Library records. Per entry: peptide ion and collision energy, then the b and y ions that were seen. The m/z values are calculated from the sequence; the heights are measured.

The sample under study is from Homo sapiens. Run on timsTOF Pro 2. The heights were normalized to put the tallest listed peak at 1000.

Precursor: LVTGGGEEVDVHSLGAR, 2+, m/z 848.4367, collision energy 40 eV
#1 416.262 : 1000 = y4
#2 503.294 : 200 = y5
#3 614.314 : 433 = b7
#4 640.353 : 511 = y6
#5 739.421 : 244 = y7
#6 743.357 : 711 = b8
#7 842.425 : 600 = b9
#8 854.448 : 778 = y8
#9 953.516 : 256 = y9
#10 957.452 : 289 = b10
#11 1056.521 : 522 = b11
#12 1082.559 : 300 = y10
#13 1193.580 : 500 = b12
#14 1211.601 : 500 = y11
#15 1280.612 : 233 = b13
#16 1325.644 : 256 = y13
#17 1382.666 : 133 = y14
#18 1393.696 : 267 = b14
#19 1483.714 : 711 = y15

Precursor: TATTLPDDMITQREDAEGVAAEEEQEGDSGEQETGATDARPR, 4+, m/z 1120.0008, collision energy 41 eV
#1 274.140 : 350 = b3
#2 472.749 : 1000 = y9(2+)
#3 488.271 : 343 = b5
#4 1022.978 : 379 = b19(2+)
#5 1059.503 : 600 = b10
#6 1145.986 : 486 = y21(2+)
#7 1295.068 : 407 = y25(2+)
#8 1330.635 : 579 = y12
#9 1351.609 : 543 = b25(2+)

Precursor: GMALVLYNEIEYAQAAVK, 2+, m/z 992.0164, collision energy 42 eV
#1 260.106 : 540 = b3
#2 317.218 : 500 = y3
#3 373.190 : 310 = b4
#4 388.255 : 444 = y4
#5 472.259 : 571 = b5
#6 516.314 : 738 = y5
#7 585.343 : 484 = b6
#8 587.351 : 1000 = y6
#9 748.406 : 667 = b7
#10 750.414 : 413 = y7
#11 862.449 : 619 = b8
#12 879.457 : 341 = y8
#13 991.492 : 365 = b9
#14 992.541 : 516 = y9
#15 1121.584 : 540 = y10
#16 1235.627 : 151 = y11
#17 1398.690 : 270 = y12

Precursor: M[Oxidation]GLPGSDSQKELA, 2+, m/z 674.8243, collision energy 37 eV
#1 472.222 : 745 = b5
#2 588.335 : 330 = y5
#3 674.281 : 479 = b7
#4 675.367 : 458 = y6
#5 877.426 : 1000 = y8
#6 889.372 : 436 = b9
#7 1017.467 : 851 = b10

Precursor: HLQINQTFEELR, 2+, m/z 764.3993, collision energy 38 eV
#1 251.150 : 564 = b2
#2 379.209 : 1000 = b3
#3 492.293 : 593 = b4
#4 546.288 : 164 = y4
#5 606.336 : 486 = b5
#6 693.357 : 493 = y5
#7 794.404 : 486 = y6
#8 922.463 : 286 = y7
#9 1036.506 : 564 = y8
#10 1111.553 : 364 = b9
#11 1149.590 : 407 = y9
#12 1277.648 : 314 = y10

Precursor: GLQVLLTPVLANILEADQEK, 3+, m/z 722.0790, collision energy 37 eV
#1 299.171 : 288 = b3
#2 398.240 : 438 = b4
#3 404.214 : 1000 = y3
#4 511.324 : 825 = b5
#5 519.241 : 712 = y4
#6 590.278 : 625 = y5
#7 624.408 : 675 = b6
#8 719.321 : 763 = y6
#9 725.456 : 688 = b7
#10 822.508 : 575 = b8
#11 832.405 : 750 = y7
#12 945.489 : 837 = y8
#13 1059.532 : 587 = y9
#14 1130.569 : 562 = y10
#15 1243.653 : 900 = y11

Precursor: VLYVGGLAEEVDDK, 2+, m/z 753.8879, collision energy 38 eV
#1 376.223 : 205 = b3
#2 377.167 : 315 = y3
#3 476.235 : 279 = y4
#4 605.278 : 183 = y5
#5 702.419 : 311 = b7
#6 734.320 : 320 = y6
#7 773.456 : 242 = b8
#8 805.357 : 397 = y7
#9 918.441 : 247 = y8
#10 975.463 : 87 = y9
#11 1032.484 : 1000 = y10
#12 1131.553 : 96 = y11
#13 1294.616 : 215 = y12
#14 1407.700 : 320 = y13

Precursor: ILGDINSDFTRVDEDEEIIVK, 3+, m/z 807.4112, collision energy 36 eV
#1 227.175 : 352 = b2
#2 284.197 : 324 = b3
#3 399.224 : 185 = b4
#4 472.349 : 167 = y4
#5 512.308 : 56 = b5
#6 545.269 : 343 = y9(2+)
#7 616.817 : 417 = b11(2+)
#8 666.351 : 236 = b12(2+)
#9 713.383 : 56 = b7
#10 723.865 : 449 = b13(2+)
#11 730.435 : 287 = y6
#12 796.912 : 426 = y13(2+)
#13 828.410 : 194 = b8
#14 845.461 : 185 = y7
#15 854.425 : 310 = y14(2+)
#16 897.941 : 394 = y15(2+)
#17 954.963 : 273 = y16(2+)
#18 974.942 : 329 = b17(2+)
#19 1011.505 : 338 = y17(2+)
#20 1031.484 : 273 = b18(2+)
#21 1069.018 : 292 = y18(2+)
#22 1089.531 : 333 = y9
#23 1097.529 : 1000 = y19(2+)
#24 1154.071 : 389 = y20(2+)

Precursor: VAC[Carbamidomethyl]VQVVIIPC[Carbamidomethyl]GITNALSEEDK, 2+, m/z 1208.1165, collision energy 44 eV
#1 331.143 : 493 = b3
#2 607.257 : 768 = y5
#3 657.339 : 1000 = b6
#4 756.407 : 797 = b7
#5 869.491 : 348 = b8
#6 982.575 : 493 = b9